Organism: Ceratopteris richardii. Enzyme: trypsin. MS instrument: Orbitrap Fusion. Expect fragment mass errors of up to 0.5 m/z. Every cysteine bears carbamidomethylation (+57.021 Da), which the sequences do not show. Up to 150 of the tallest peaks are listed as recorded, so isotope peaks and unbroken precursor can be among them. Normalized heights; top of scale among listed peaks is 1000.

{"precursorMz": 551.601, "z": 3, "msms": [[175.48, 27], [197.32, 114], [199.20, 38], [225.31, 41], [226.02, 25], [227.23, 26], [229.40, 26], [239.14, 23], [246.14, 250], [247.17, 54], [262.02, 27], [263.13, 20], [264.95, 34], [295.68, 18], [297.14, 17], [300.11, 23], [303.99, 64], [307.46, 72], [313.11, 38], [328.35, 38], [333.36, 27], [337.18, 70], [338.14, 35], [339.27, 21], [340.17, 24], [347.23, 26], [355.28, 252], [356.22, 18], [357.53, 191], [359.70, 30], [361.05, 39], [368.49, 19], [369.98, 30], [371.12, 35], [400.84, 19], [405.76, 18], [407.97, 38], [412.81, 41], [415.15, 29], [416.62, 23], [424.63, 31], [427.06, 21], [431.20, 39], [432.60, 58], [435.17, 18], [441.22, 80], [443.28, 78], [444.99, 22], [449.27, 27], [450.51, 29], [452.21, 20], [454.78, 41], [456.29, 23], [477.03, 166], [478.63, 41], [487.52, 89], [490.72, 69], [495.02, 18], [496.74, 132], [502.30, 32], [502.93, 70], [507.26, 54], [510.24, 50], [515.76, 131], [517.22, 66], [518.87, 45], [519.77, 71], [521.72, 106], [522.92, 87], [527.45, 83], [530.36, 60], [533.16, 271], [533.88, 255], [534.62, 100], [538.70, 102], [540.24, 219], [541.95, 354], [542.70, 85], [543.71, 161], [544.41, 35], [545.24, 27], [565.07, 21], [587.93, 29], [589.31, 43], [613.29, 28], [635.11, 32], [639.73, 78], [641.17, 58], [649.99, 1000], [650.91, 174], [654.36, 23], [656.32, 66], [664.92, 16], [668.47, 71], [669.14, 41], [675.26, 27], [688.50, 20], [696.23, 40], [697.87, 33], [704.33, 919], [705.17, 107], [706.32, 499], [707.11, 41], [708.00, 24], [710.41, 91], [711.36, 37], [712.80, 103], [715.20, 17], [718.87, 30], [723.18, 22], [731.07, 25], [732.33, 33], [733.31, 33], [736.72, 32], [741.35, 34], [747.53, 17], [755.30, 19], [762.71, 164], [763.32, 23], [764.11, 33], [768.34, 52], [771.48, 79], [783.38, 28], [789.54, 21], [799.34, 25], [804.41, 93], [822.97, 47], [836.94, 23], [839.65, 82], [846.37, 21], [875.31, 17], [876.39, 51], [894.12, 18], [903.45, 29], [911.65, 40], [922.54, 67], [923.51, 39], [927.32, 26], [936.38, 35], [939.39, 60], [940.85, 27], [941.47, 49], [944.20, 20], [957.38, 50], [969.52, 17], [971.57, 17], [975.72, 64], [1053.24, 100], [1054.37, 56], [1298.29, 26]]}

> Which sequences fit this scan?
KLIPEENDTHDDAR
Chance of being right: 99%

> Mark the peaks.
246.14 y(2) +AR | 613.29 y(5) +HDD | 649.99 y(11)^2+ | 706.32 y(12)^2+ +I | 762.71 y(13)^2+ +L | 355.28 b(3) +KLI | 710.41 b(6) +PEE | 939.39 b(8) +ND | 704.33 b(12)^2+ | 356.22 b(3) isotope | 711.36 b(6) isotope

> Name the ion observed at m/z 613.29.
m/z 613.29 = y(5); the last 5 residues (HDDAR), charge 1+.

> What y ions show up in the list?
y2, y5, y11, y12 and y13.